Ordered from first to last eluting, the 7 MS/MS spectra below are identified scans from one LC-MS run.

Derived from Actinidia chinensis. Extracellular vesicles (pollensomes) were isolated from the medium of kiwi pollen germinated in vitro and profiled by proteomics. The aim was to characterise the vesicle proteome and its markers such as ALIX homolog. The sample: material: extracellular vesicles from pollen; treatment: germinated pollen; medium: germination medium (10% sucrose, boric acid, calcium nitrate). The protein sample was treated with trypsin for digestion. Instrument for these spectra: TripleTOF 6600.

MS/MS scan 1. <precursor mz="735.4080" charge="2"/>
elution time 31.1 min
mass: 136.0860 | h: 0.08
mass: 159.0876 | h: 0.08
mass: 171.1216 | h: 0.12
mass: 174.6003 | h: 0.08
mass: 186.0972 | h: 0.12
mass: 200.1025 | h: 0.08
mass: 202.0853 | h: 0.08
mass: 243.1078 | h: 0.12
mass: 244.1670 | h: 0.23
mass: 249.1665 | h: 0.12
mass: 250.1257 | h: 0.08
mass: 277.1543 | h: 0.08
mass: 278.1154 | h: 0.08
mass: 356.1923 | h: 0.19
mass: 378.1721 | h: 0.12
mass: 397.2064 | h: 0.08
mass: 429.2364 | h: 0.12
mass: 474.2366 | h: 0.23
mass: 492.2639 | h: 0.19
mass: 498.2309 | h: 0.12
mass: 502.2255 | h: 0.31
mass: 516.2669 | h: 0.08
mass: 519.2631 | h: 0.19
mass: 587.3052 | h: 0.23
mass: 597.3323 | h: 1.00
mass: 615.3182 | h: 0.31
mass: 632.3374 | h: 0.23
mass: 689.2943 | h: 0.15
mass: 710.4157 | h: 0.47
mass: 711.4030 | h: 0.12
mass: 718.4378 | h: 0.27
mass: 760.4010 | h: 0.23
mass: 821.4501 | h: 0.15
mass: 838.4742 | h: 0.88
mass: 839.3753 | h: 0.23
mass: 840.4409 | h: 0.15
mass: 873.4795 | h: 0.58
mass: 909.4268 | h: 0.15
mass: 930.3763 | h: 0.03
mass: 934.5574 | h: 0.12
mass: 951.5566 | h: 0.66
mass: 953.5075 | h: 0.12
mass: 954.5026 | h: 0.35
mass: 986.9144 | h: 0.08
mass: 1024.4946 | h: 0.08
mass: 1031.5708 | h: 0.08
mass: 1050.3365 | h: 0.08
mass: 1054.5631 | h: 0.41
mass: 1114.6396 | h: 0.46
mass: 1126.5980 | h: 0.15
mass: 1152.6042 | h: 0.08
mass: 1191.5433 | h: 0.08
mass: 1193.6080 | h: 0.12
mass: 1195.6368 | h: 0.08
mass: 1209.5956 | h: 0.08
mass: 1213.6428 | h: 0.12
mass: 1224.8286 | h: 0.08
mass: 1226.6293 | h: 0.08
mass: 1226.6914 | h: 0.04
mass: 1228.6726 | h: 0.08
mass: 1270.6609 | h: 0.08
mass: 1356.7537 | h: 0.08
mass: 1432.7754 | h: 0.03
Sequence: IGANYLQLPANAPK (confident, 99%)
PTMs: none
Bonds covered: 8 of 13
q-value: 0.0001
Order not shown by the fragments: G2-A3, P9-A12, P13-K14
Ions assigned: 243.1078: internal GAN, 244.1670: y2, 277.1543: internal YL, 278.1154: internal NY, 356.1923: b4, 502.2255: b5-17, 519.2631: b5, 597.3323: y6, 615.3182: b6-17, 632.3374: b6, 710.4157: y7, 760.4010: b7, 821.4501: y8-17, 838.4742: y8, 873.4795: b8, 951.5566: y9, 953.5075: b9-17, 1114.6396: y10, 1226.6293: b12, 1228.6726: y11, 1356.7537: y13

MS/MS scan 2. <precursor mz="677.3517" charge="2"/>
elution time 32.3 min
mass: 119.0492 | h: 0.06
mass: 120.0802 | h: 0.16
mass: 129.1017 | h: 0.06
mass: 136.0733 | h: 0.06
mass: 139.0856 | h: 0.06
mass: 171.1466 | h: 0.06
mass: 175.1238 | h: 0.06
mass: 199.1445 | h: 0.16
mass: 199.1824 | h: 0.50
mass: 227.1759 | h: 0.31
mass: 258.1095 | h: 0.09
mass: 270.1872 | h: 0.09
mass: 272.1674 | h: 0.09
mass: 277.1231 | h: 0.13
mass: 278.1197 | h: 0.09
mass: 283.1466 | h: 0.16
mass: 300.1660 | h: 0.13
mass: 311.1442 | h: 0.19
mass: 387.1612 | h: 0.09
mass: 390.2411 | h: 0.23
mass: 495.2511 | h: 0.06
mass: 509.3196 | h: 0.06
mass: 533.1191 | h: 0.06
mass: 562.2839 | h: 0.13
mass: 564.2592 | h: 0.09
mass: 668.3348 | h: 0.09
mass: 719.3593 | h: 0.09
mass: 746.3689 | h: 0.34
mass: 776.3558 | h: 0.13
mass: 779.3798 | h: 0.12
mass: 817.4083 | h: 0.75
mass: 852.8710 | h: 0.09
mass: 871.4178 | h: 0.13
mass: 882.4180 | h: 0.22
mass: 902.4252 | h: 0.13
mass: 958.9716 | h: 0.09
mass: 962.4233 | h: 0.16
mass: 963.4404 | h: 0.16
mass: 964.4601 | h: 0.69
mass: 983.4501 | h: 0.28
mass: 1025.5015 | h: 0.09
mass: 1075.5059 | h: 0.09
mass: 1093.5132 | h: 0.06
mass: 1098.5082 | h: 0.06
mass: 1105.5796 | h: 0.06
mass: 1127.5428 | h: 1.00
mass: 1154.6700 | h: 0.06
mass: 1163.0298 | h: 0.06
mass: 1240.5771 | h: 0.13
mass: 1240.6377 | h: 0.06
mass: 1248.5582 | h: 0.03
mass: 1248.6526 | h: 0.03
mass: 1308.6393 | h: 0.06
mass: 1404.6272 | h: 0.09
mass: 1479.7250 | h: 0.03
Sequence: LIYFAGEQGLDK (probable, 90%)
PTMs: none
Bonds covered: 5 of 11
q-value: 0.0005
Order not shown by the fragments: G6-K12
Ions assigned: 120.0802: imm. F, 129.1017: y1-18, 136.0733: imm. Y, 199.1824: a2, 227.1759: b2, 258.1095: internal EQ, 390.2411: b3, 746.3689: y7, 817.4083: y8, 1127.5428: y10, 1240.6377: y11

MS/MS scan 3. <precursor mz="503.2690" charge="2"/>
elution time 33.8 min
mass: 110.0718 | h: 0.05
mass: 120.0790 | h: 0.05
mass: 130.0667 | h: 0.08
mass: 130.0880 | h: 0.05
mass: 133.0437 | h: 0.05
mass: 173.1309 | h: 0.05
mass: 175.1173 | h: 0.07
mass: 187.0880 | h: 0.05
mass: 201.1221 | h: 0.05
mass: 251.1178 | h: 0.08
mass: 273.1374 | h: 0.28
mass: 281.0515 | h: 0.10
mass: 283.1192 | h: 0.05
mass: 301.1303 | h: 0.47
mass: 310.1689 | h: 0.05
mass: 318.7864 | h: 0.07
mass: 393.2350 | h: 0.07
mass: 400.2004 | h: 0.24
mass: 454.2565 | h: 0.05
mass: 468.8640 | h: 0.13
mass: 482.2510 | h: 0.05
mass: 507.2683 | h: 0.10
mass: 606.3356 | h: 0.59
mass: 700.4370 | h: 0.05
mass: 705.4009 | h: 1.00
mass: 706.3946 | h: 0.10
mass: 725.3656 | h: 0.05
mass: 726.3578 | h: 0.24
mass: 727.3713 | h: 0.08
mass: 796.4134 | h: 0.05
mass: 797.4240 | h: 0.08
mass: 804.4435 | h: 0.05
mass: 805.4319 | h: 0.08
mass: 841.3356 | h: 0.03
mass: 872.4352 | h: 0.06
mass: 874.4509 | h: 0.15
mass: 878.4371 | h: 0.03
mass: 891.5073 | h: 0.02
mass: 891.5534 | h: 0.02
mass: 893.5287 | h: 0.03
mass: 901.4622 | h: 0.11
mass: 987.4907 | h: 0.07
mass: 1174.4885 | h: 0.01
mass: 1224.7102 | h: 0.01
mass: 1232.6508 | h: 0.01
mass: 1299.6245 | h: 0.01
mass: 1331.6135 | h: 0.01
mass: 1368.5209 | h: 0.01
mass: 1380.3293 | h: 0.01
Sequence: NWVVNAFR (probable, 95%)
PTMs: none
Bonds covered: 4 of 7
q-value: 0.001
Order not shown by the fragments: N1-W2, N5-F7
Ions assigned: 120.0790: imm. F, 175.1173: y1, 273.1374: a2, 283.1192: b2-18, 301.1303: b2, 400.2004: b3, 507.2683: y4, 606.3356: y5, 705.4009: y6, 874.4509: y7-17

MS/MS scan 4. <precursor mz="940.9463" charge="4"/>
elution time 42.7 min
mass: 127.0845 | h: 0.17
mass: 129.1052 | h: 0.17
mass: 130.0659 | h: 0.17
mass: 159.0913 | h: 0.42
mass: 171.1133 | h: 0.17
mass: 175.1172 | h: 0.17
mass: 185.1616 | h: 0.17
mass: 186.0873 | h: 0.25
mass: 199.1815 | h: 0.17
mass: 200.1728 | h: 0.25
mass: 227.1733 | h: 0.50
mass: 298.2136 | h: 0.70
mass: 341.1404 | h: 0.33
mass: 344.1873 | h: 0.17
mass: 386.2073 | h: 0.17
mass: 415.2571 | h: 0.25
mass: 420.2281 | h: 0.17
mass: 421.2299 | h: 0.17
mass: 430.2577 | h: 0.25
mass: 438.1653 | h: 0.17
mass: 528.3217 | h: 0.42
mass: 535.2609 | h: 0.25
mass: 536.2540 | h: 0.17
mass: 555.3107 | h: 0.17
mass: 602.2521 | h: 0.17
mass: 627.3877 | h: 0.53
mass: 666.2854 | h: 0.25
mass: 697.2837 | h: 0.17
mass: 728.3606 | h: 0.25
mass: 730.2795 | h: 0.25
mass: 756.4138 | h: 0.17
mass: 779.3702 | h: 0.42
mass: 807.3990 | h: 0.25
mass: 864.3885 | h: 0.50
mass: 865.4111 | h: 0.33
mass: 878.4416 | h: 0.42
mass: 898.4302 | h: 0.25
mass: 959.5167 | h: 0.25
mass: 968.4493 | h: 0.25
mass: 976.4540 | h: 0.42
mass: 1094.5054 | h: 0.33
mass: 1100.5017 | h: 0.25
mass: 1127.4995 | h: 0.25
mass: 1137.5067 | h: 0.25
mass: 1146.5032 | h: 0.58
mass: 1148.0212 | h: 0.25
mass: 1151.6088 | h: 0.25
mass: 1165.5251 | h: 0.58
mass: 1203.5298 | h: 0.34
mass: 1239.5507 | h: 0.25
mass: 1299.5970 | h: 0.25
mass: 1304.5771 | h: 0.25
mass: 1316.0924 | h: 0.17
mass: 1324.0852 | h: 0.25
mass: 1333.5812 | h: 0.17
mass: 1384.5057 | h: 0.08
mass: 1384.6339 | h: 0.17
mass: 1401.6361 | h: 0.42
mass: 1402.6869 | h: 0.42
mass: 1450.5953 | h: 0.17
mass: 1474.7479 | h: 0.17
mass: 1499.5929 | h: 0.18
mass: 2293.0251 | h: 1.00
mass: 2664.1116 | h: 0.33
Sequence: ILAMVVLDGWGEANPDQYNC[+57.0215]IHVAETPTMDC[+57.0215]LK (probable, 90%)
PTMs: carbamidomethylation on C20 and carbamidomethylation on C31
Bonds covered: 14 of 32
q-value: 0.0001
Order not shown by the fragments: M4-V5, L7-A13, P15-Q17, Y18-I21, H22-V23, E25-T26, P27-T28, C31-K33
Ions assigned: 159.0913: imm. W, 199.1815: a2, 227.1733: b2, 298.2136: b3, 420.2281: y3, 528.3217: b5, 535.2609: y4, 627.3877: b6, 666.2854: y5, 864.3885: y7, 976.4540: y16^2, 1094.5054: y9, 1137.5067: y19-18^2, 1146.5032: y19^2, 1165.5251: y10, 1203.5298: y20^2, 1384.6339: y12-17, 1401.6361: y12

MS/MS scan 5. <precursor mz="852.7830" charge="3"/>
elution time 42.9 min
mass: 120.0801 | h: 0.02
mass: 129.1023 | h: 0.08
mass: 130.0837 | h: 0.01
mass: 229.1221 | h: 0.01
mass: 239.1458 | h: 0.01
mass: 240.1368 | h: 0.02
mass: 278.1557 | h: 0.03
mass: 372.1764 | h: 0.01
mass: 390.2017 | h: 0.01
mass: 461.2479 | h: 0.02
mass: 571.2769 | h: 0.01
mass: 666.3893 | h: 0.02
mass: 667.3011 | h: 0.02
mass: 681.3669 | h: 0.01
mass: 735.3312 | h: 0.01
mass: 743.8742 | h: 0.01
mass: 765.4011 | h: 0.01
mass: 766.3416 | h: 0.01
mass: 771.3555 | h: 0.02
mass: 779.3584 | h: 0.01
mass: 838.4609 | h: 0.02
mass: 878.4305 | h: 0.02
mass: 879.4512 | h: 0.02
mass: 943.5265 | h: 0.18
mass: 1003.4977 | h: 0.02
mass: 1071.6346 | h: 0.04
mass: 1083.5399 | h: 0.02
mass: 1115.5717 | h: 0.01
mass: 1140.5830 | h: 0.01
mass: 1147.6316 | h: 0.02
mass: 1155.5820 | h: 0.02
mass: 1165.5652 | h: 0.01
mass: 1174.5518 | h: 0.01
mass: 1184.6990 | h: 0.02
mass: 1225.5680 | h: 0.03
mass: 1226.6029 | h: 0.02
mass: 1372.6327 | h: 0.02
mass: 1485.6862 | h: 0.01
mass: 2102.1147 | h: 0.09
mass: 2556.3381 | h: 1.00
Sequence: [-17.0265]-QSQKPDTSGLAEFLKPLNEVIMK (probable, 90%)
PTMs: cyclisation to pyroglutamate on the N-terminus
Bonds covered: 7 of 22
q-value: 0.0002
Order not shown by the fragments: Q1-K4, P5-D6, T7-E12, L14-K15, P16-V20, M22-K23
Ions assigned: 120.0801: imm. F, 129.1023: y1-18, 130.0837: y1-17, 278.1557: y2, 390.2017: internal EFL, 666.3893: y11^2, 667.3011: b6, 943.5265: y8, 1083.5399: b20^2, 1184.6990: y10, 1225.5680: b12, 1372.6327: b13, 2102.1147: y19, 2556.3381: precursor

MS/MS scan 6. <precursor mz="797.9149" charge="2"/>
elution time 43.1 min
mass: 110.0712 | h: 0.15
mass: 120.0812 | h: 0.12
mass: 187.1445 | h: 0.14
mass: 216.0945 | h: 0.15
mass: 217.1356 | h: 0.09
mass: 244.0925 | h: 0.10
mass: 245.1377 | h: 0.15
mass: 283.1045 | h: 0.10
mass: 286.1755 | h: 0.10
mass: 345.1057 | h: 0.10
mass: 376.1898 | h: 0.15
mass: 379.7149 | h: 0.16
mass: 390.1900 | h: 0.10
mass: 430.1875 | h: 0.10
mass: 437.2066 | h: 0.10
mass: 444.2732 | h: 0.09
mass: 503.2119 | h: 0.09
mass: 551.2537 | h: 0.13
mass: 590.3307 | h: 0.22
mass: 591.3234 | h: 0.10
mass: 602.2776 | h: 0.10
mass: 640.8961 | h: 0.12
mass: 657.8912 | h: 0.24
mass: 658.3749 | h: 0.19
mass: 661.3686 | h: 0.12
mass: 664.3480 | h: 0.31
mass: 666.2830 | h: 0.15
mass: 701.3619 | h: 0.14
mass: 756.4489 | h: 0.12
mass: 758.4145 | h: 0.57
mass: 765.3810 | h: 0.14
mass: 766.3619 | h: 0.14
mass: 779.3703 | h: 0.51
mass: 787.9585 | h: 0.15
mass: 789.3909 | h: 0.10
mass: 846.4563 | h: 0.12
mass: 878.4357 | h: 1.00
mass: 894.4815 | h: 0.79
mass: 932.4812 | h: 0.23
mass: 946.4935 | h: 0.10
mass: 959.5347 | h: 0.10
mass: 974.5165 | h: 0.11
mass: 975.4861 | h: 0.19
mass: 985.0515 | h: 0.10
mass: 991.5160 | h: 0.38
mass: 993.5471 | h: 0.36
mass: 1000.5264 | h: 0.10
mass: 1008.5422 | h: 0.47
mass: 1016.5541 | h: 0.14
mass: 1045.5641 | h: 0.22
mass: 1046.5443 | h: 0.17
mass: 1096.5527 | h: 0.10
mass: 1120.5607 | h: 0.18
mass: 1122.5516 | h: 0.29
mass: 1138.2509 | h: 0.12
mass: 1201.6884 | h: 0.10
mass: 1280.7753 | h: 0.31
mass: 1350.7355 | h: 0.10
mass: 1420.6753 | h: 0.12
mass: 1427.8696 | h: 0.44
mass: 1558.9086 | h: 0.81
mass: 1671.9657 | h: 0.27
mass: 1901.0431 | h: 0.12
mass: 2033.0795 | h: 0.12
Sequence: LMEEVVPFFQSLR (probable, 90%)
PTMs: none
Bonds covered: 3 of 12
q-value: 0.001
Order not shown by the fragments: L1-E4, P7-R13
Ions assigned: 120.0812: imm. F, 217.1356: a2, 503.2119: b4, 602.2776: b5, 701.3619: b6, 789.3909: precursor-17^2, 894.4815: y7, 993.5471: y8

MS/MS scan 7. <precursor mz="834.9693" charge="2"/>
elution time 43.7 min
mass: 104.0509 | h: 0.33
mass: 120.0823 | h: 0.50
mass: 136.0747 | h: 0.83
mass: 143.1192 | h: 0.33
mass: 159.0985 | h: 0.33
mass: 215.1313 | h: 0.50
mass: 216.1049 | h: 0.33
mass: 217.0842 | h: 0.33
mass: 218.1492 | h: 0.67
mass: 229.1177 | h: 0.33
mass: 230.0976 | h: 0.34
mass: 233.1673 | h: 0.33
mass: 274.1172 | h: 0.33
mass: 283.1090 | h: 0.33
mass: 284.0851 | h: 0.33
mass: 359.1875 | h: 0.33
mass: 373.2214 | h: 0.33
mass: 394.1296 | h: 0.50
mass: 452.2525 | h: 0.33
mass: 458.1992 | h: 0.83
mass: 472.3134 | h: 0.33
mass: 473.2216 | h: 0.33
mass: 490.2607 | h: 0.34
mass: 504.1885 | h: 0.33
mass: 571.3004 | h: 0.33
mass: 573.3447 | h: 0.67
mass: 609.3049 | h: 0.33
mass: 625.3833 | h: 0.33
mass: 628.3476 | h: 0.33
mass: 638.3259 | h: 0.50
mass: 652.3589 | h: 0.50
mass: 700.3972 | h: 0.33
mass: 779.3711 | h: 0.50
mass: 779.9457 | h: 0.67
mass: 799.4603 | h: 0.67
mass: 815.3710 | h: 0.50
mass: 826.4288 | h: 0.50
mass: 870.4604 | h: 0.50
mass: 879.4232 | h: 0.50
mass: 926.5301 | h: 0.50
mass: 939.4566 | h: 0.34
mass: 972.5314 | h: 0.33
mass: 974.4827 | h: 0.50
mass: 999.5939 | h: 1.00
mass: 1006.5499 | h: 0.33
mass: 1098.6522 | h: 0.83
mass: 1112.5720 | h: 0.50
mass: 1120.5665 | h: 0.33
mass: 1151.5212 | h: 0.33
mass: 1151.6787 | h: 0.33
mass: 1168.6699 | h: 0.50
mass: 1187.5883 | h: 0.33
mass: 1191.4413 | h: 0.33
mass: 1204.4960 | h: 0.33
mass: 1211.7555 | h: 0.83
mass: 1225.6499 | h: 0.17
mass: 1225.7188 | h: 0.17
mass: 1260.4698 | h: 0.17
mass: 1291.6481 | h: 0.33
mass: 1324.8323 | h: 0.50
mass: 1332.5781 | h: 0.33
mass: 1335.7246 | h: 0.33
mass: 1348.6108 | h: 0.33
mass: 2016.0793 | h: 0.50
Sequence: C[+57.0215]PSIIVTVVDISLPR (probable, 90%)
PTMs: carbamidomethylation on C1
Bonds covered: 6 of 14
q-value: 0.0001
Order not shown by the fragments: C1-S3, T7-V8, D10-R15
Ions assigned: 230.0976: a2, 458.1992: b4, 571.3004: b5, 652.3589: b6-18, 700.3972: y6, 799.4603: y7, 870.4604: b8, 999.5939: y9, 1098.6522: y10, 1211.7555: y11, 1324.8323: y12